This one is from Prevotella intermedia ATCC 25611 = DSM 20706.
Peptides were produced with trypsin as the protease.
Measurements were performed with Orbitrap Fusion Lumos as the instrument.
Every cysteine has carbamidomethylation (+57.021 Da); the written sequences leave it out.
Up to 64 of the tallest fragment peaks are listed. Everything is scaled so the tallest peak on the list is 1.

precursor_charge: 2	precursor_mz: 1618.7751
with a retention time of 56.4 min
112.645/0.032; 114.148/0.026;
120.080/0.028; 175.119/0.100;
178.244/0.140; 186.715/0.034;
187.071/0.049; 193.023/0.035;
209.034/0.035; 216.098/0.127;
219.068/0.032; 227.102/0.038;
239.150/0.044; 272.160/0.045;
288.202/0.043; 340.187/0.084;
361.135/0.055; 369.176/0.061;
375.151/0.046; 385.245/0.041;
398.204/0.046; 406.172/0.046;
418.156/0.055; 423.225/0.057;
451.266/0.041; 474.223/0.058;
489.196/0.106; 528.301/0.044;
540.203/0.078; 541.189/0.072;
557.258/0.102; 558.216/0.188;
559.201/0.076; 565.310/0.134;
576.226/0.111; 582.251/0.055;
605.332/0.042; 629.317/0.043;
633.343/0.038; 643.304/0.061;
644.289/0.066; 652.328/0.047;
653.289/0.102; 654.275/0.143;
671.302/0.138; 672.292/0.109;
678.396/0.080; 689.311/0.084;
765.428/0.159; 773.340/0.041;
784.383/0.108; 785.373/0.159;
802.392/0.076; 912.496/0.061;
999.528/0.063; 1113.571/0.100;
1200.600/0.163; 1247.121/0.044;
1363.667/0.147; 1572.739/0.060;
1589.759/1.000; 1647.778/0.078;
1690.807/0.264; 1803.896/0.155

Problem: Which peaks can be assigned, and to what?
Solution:
| m/z | ion |
|---|---|
| 175.119 | y1 +R |
| 288.202 | y2 +L |
| 451.266 | y3 +Y |
| 565.310 | y4 +N |
| 678.396 | y5 +L |
| 765.428 | y6 +S |
| 912.496 | y7 +F |
| 999.528 | y8 +S |
| 1113.571 | y9 +N |
| 1200.600 | y10 +S |
| 1363.667 | y11 +Y |
| 1589.759 | y13 +PE |
| 1690.807 | y14 +T |
| 1803.896 | y15 +L |
| 216.098 | b2 +NT |
| 418.156 | b4 +SD |
| 489.196 | b5 +A |
| 576.226 | b6 +S |
| 689.311 | b7 +L |
| 802.392 | b8 +I |
| 1647.778 | b16 |
| 1572.739 | y13-17 |
| 558.216 | b6-18 |
| 559.201 | b6-17 |
| 671.302 | b7-18 |
| 784.383 | b8-18 |
| 785.373 | b8-17 |
| 187.071 | DA internal |
| 227.102 | PE internal |
| 272.160 | ASL internal |
| 340.187 | PEL internal |
| 361.135 | SDAS internal |
| 375.151 | TSDA internal |
| 385.245 | ASLI internal |
| 406.172 | SFGN internal |
| 120.080 | F immonium |

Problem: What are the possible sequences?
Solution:
1. NTSDASLISFGNPELTPEYSNSFSLNYLR: 0.99

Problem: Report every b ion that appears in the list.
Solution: b2, b4, b5, b6, b7, b8 and b16.

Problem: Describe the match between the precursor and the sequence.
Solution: The calculated m/z equals 1618.7728; accordingly, the error equals +1.5 ppm.

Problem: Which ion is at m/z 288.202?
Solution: For m/z 288.202, the assignment is y2: the last 2 residues (LR), charge 1+.